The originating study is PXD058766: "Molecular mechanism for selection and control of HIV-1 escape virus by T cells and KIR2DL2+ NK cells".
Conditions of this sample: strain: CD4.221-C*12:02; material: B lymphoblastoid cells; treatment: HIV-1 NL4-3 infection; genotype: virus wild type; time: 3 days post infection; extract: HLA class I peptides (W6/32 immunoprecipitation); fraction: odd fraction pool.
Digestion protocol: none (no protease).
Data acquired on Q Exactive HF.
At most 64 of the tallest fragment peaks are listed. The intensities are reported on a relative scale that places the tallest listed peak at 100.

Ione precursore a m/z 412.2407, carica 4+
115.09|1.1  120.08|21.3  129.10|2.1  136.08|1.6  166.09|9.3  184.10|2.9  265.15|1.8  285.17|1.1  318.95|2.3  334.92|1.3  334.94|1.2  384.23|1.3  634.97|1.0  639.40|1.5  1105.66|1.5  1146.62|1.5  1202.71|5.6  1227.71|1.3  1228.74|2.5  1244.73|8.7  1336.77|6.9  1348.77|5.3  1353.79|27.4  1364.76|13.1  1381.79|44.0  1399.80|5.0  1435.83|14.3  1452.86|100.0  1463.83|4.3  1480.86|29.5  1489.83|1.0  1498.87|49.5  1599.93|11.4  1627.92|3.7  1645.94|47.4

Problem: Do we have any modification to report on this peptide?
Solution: No, none.

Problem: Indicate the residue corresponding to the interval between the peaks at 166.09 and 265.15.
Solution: Gap of 99.06 observed, consistent with residue mass 99.07 for valine (V).

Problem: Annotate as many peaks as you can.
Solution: 120.08: F immonium | 166.09: y1 | 265.15: y2 | 285.17: b2 | 384.23: b3 | 639.40: b5 | 1146.62: y9-NH3 | 1227.71: b10-NH3 | 1244.73: b10 | 1353.79: a11 | 1364.76: b11-NH3 | 1381.79: b11 | 1452.86: a12 | 1463.83: b12-NH3 | 1480.86: b12 | 1489.83: y12 | 1645.94: prec

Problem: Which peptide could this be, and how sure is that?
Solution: RQVVRSSKFRHVF
Confidence: 99%

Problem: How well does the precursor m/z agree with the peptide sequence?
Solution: The calculated m/z is 412.2404, so the error is +0.7 ppm.

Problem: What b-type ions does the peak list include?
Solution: b2, b3, b5, b10, b11 and b12.

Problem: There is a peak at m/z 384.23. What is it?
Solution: m/z 384.23 is b3: the first 3 residues (RQV), charge 1+.